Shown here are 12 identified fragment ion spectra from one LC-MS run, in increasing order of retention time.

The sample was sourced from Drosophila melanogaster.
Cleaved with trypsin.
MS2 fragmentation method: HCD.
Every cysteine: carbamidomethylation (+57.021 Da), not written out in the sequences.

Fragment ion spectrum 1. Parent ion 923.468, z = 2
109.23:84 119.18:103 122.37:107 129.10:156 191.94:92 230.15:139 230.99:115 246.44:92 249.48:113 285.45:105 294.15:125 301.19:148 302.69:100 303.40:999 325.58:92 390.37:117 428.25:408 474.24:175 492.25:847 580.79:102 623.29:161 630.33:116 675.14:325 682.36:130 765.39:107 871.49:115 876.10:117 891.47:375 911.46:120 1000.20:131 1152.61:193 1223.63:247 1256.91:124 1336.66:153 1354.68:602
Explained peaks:
y2 +M(+15.99)K 294.15
y4 +PT 492.25
y5 +M 623.29
b2 +KT 230.15
b6 682.36
b8 +TQ 911.46
b11 +AAV 1152.61
b12 +A 1223.63
b13 +M 1354.68
y1-18 129.10
y4-64 428.25
y4-18 474.24
b7-18 765.39
b13-18 1336.66
precursor-64^2 891.47
Match: KTDVTHTQAAVAMPTM(+15.99)K - 90%

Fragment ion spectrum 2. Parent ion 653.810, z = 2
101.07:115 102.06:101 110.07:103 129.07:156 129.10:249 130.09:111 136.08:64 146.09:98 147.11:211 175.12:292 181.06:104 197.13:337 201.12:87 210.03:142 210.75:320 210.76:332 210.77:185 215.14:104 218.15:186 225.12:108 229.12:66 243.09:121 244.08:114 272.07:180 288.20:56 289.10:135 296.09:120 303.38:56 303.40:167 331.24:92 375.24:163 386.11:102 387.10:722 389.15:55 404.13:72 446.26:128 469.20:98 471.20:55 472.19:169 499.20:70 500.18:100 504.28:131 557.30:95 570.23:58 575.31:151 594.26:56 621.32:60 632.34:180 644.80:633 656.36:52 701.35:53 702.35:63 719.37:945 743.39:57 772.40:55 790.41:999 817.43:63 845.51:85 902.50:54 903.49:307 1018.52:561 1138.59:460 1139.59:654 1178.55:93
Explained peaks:
y1 +R 175.12
y2 +I 288.20
y3 +S 375.24
y4 +E 504.28
y5 +Q 632.34
y6 +S 719.37
y7 +A 790.41
y8 +L 903.49
y9 +D 1018.52
y10 +C 1178.55
b2 +QC 289.10
b3 +D 404.13
y6-18 701.35
y6-17 702.35
y7-18 772.40
b2-17 272.07
b3-18 386.11
b3-17 387.10
b4-18 499.20
b4-17 500.18
b5-18 570.23
a1 101.07
precursor-18^2 644.80
int SI 201.12
int DL 229.12
int CDL 389.15
imm E 102.06
Match: QCDLASQESIR - 99%

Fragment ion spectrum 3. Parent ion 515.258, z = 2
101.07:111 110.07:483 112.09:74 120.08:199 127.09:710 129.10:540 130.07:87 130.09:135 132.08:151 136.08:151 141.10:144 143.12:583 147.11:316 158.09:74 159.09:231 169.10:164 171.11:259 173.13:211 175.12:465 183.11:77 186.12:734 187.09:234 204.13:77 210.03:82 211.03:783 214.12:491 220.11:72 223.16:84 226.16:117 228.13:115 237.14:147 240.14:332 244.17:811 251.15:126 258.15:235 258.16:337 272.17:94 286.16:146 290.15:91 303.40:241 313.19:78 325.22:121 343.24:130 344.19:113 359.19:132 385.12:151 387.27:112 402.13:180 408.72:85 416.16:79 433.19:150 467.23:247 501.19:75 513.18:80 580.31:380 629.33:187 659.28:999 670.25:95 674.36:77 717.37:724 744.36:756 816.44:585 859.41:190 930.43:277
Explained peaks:
y1 +K 147.11
y2 +P 244.17
y3 +V 343.24
y5^2 +GD 258.15
y6 +N 629.33
y7 +D 744.36
y8 +W 930.43
b2 +VW 286.16
y1-18 129.10
y1-17 130.09
y2-18 226.16
y3-18 325.22
b6-17 670.25
a2 258.16
int DNGD 402.13
int WDN 416.16
imm W 159.09
Match: VWDNGDVPK - 99%

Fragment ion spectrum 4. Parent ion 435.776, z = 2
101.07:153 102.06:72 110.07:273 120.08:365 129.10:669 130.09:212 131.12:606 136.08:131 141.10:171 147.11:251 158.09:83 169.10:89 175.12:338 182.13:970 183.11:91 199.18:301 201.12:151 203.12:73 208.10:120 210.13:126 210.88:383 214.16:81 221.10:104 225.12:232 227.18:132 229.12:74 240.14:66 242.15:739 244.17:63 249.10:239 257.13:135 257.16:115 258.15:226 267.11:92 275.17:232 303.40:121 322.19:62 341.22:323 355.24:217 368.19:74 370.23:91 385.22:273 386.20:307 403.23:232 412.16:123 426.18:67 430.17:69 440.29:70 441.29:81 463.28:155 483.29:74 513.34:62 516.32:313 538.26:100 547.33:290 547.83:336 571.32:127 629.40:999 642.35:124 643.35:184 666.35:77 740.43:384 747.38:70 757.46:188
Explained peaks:
y1 +K 147.11
y2 +Q 275.17
y3 +Q 403.23
y4 +I 516.32
y5 +L 629.40
y6 +Q 757.46
b2 +LQ 242.15
b3 +L 355.24
y1-18 129.10
y1-17 130.09
y2-18 257.16
y2-17 258.15
y3-18 385.22
y3-17 386.20
y6-17 740.43
b2-17 225.12
a2 214.16
int QLIQ 483.29
imm Q 101.07
Match: LQLIQQK - 99%

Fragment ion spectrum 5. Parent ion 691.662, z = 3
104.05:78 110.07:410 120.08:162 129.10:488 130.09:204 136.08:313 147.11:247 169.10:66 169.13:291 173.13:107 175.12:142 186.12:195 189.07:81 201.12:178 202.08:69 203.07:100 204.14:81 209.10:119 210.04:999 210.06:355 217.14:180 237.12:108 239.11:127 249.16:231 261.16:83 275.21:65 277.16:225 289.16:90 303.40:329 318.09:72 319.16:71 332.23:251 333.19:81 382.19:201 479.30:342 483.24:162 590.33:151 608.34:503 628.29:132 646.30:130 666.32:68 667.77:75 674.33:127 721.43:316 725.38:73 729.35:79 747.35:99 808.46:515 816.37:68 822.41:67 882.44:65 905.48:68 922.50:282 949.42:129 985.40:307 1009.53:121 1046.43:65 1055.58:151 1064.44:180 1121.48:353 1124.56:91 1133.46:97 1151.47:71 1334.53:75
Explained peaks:
y1 +K 147.11
y2 +K 275.21
y3 +G 332.23
y4 +F 479.30
y5 +E 608.34
y6 +I 721.43
y7 +S 808.46
y8 +N 922.50
y9 +S 1009.53
y10 +D 1124.56
b3 +LMH 382.19
b4 +T 483.24
b5 +Y 646.30
b6 +T 747.35
b8 +SD 949.42
b9 +D 1064.44
b10 +S 1151.47
y1-18 129.10
y1-17 130.09
y5-18 590.33
y8-17 905.48
b5-18 628.29
b6-18 729.35
b7-18 816.37
b9-18 1046.43
b10-18 1133.46
b12-18 1334.53
b12-18^2 667.77
a2 217.14
int SI-28 173.13
int GK 186.12
int SI 201.12
int SN 202.08
int SD 203.07
int HT 239.11
int SDD 318.09
int FGK 333.19
imm M 104.05
imm H 110.07
imm F 120.08
imm Y 136.08
Match: LMHTYTSDDSNSIEFGKK - 99%

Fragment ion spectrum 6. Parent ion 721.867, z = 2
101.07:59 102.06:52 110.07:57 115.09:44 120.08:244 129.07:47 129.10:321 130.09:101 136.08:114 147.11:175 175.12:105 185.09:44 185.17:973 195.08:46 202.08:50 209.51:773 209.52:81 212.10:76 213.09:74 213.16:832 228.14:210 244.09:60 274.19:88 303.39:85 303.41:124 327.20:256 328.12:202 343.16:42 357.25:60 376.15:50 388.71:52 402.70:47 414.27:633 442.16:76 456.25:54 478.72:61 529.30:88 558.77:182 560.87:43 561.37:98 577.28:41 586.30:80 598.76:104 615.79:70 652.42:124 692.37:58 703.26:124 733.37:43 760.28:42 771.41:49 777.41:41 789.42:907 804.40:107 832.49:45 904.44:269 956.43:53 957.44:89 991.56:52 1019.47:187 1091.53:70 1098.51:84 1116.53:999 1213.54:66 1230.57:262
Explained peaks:
y1 +K 147.11
y3 +PI 357.25
y4 +G 414.27
y5 +D 529.30
y6 +Y 692.37
y7 +P 789.42
y8 +D 904.44
y9 +D 1019.47
y10 +P 1116.53
y10^2 558.77
y11 +N 1230.57
y11^2 615.79
b2 +VL 213.16
b3 +N 327.20
y1-18 129.10
y1-17 130.09
y7-18 771.41
y10-18 1098.51
y11-17 1213.54
a2 185.17
int PD-28 185.09
int NP 212.10
int PD 213.09
int LN 228.14
int PDD 328.12
int DPY 376.15
int NPDD 442.16
int PDDPYD 703.26
imm Y 136.08
Match: VLNPDDPYDGPIK - 99%

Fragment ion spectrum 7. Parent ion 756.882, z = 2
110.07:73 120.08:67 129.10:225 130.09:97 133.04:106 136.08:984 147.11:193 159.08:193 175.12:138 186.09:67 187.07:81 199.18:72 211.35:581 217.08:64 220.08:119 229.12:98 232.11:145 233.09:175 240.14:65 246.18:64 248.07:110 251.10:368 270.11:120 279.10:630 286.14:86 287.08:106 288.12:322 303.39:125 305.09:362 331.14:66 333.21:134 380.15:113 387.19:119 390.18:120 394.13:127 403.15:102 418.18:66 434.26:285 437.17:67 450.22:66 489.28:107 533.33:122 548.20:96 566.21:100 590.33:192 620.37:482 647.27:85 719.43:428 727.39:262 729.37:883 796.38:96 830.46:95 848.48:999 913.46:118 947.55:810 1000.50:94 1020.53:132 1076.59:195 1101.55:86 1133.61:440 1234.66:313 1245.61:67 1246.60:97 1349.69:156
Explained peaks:
y1 +K 147.11
y2 +V 246.18
y3 +S 333.21
y4 +T 434.26
y5 +V 533.33
y6 +S 620.37
y7 +V 719.43
y8 +E 848.48
y9 +V 947.55
y10 +E 1076.59
y11 +G 1133.61
y12 +T 1234.66
y13 +D 1349.69
b2 +YD 279.10
b3 +T 380.15
b4 +G 437.17
b5 +E 566.21
y1-18 129.10
y1-17 130.09
y8-18 830.46
b5-18 548.20
b6-18 647.27
a2 251.10
int TG 159.08
int GE 187.07
int DT 217.08
int EV 229.12
int TGE-18 270.11
int GEV 286.14
int TGE 288.12
int TGEV 387.19
int DTGE 403.15
imm Y 136.08
Match: YDTGEVEVSVTSVK - 99%

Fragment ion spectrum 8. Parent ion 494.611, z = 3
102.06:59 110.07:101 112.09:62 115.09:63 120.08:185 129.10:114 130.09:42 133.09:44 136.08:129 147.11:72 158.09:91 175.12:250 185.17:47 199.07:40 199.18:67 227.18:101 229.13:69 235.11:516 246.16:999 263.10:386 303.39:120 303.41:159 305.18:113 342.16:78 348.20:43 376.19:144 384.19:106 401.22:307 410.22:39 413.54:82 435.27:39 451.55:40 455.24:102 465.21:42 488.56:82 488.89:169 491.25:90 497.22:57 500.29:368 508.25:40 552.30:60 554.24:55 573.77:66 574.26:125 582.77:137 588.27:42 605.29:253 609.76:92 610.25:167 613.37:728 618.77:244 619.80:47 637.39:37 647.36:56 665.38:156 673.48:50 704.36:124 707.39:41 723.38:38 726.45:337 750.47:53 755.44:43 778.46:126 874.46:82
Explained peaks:
y1 +K 147.11
y3 +GT 305.18
y5 +AD 491.25
y6 +N 605.29
y7 +V 704.36
b3 +FGH 342.16
b4 +L 455.24
b5 +P 552.30
b6 +L 665.38
b7 +L 778.46
y1-18 129.10
y1-17 130.09
y6-17 588.27
a6 637.39
a7 750.47
imm H 110.07
imm F 120.08
Match: FGHLPLLVNADGTK - 99%

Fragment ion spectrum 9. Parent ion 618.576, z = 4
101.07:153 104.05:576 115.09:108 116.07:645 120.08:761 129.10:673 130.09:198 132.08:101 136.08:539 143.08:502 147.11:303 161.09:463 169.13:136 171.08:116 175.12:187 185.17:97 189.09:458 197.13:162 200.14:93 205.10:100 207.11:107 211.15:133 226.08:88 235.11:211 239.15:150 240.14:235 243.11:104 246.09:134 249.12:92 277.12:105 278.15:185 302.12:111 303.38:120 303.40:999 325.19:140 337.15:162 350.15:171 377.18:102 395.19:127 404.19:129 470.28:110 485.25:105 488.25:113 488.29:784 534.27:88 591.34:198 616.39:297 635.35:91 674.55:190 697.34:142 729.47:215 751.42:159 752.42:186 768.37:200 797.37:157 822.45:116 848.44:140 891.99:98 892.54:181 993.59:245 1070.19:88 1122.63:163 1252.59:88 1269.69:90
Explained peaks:
y1 +K 147.11
y2 +M 278.15
y4 +PL 488.29
y5 +K 616.39
y6 +L 729.47
y7 +Y 892.54
y8 +T 993.59
y9 +E 1122.63
y10 +F 1269.69
y10^2 635.35
b2 +ST 189.09
y1-18 129.10
y1-17 130.09
y4-18 470.28
b2-18 171.08
b3-18 302.12
b6-17^2 337.15
a2 161.09
int PV-28 169.13
int PV 197.13
int SF-28 207.11
int PL 211.15
int SF 235.11
int NQ 243.11
int MN 246.09
int FE-28 249.12
int FE 277.12
int PVQ 325.19
imm Q 101.07
imm M 104.05
imm F 120.08
imm Y 136.08
Match: STMNQKPVQTSFETYLKPLMK - 99%

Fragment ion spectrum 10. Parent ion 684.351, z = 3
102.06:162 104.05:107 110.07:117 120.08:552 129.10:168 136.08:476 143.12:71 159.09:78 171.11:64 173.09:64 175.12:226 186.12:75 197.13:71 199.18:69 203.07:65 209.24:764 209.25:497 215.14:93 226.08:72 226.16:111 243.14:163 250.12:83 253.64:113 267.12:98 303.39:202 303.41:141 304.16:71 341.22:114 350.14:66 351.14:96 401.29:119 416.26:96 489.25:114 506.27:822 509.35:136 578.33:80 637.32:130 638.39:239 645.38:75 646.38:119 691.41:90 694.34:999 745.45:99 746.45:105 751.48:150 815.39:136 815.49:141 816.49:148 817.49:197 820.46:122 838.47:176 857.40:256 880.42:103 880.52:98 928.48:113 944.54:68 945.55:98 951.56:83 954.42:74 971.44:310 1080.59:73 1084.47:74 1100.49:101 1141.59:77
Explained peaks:
y1 +R 175.12
y4 +PFS 506.27
y4^2 253.64
y5 +M 637.32
y6 +G 694.34
y7 +Y 857.40
y8 +N 971.44
y9 +E 1100.49
b8 838.47
b9 +L 951.56
b10 +E 1080.59
y4-17 489.25
y8-17 954.42
b6-18 578.33
b7-18 691.41
b8-18 820.46
a1 102.06
a2 173.09
int AV-28 143.12
int AV 171.11
int IE-28 215.14
int PK 226.16
int IE 243.14
int PKAVI 509.35
int PKAVIE 638.39
imm M 104.05
imm F 120.08
imm Y 136.08
Match: EAPKAVIELENYGMPFSR - 90%

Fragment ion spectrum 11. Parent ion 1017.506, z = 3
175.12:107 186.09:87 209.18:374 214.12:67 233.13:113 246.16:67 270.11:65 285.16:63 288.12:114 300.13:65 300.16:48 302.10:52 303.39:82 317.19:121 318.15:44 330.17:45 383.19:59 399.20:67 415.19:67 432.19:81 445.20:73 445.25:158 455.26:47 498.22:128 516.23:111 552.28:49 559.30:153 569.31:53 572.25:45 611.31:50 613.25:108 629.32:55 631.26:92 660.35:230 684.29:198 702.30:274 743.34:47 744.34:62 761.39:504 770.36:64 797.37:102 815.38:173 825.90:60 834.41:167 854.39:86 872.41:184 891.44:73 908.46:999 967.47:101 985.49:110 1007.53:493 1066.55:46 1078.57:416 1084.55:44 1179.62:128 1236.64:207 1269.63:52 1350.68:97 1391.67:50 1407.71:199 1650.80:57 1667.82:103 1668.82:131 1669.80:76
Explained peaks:
y1 +R 175.12
y2 +A 246.16
y3 +A 317.19
y5 +GA 445.25
y6 +N 559.30
y7 +T 660.35
y8 +T 761.39
y9 +F 908.46
y10 +V 1007.53
y11 +A 1078.57
y12 +T 1179.62
y13 +G 1236.64
y14 +N 1350.68
y15 +G 1407.71
y17 +PY 1667.82
y17^2 834.41
y18^2 +N 891.44
b3 +ADT 288.12
b5 +LD 516.23
b6 +D 631.26
b7 +A 702.30
b8 +I 815.38
b9 +G 872.41
b10 +I 985.49
b11 +V 1084.55
b13 +NA 1269.63
y17-17 1650.80
y17-17^2 825.90
b3-18 270.11
b4-18 383.19
b5-18 498.22
b6-18 613.25
b7-18 684.29
b8-18 797.37
b9-18 854.39
b10-18 967.47
b11-18 1066.55
int NA 186.09
int VN 214.12
int VNA 285.16
int NAN 300.13
int DAI 300.16
int DDA 302.10
int PYG 318.15
int DTL 330.17
int VNAN 399.20
int LDDA 415.19
int NPYG 432.19
int DTLD 445.20
y17 iso1 1668.82
Match: ADTLDDAIGIVNANPYGNGTAVFTTNGAAAR - 99%

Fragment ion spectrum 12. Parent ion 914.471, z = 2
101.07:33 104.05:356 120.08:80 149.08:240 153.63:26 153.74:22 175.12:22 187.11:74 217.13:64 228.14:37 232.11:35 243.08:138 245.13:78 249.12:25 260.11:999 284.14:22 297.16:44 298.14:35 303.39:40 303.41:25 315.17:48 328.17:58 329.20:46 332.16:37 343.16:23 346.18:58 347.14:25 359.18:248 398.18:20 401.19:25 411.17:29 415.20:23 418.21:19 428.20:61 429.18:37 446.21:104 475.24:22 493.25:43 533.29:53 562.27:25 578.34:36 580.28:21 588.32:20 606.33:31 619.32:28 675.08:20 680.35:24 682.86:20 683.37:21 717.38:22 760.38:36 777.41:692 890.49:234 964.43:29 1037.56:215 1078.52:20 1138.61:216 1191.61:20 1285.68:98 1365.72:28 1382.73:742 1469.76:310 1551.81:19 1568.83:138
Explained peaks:
y1 +R 175.12
y3 +GP 329.20
y5 +GF 533.29
y6 +F 680.35
y7 +P 777.41
y8 +L 890.49
y9 +F 1037.56
y10 +T 1138.61
y11 +F 1285.68
y12 +P 1382.73
y13 +S 1469.76
y14 +V 1568.83
b2 +MQ 260.11
b3 +V 359.18
b4 +S 446.21
y7-17 760.38
y12-17 1365.72
y12-18^2 682.86
y14-17 1551.81
b2-17 243.08
b4-18 428.20
b4-17 429.18
a2 232.11
a4 418.21
int VS 187.11
int PF-28 217.13
int QV 228.14
int PF 245.13
int FT 249.12
int QVS-18 297.16
int QVS 315.17
int PFT-18 328.17
int SPF 332.16
int PFT 346.18
int PFTF 493.25
int PFTFL 606.33
imm Q 101.07
imm M 104.05
imm F 120.08
y12-18^2 iso1 683.37
Match: MQVSPFTFLPFGFGPR - 99%